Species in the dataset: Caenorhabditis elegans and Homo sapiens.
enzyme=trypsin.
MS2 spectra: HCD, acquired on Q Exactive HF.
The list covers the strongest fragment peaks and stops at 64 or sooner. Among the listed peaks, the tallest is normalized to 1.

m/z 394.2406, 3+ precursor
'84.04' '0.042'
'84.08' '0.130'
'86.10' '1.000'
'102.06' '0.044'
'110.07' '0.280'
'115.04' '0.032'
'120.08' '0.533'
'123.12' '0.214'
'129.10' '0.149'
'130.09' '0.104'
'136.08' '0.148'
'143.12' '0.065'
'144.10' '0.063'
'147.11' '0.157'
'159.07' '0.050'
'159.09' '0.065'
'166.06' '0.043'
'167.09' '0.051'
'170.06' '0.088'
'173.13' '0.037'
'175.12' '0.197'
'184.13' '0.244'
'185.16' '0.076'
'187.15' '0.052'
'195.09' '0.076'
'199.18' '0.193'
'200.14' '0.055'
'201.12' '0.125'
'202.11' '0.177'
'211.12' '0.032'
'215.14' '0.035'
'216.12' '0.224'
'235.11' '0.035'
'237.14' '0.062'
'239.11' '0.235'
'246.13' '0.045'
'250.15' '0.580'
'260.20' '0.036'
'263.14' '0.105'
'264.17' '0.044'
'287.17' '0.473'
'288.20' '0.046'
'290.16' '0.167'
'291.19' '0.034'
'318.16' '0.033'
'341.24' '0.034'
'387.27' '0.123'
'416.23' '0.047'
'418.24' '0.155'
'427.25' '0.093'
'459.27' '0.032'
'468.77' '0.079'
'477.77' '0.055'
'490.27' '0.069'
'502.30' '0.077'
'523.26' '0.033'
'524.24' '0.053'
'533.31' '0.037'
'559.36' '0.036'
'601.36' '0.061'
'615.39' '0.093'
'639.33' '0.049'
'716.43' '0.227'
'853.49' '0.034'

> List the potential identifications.
LITHTLDVIR (0.99)

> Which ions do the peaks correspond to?
immonium L/I at 86.10, immonium H at 110.07, y6 at 716.43, y1 at 175.12, a2 at 199.18, y7-18^2 at 418.24, y3 at 387.27, y7^2 at 427.25, y5 at 615.39, y8-18^2 at 468.77, y4 at 502.30, y8^2 at 477.77, y2 at 288.20, y7 at 853.49

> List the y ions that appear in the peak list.
y1, y2, y3, y4, y5, y6, y7 and y8.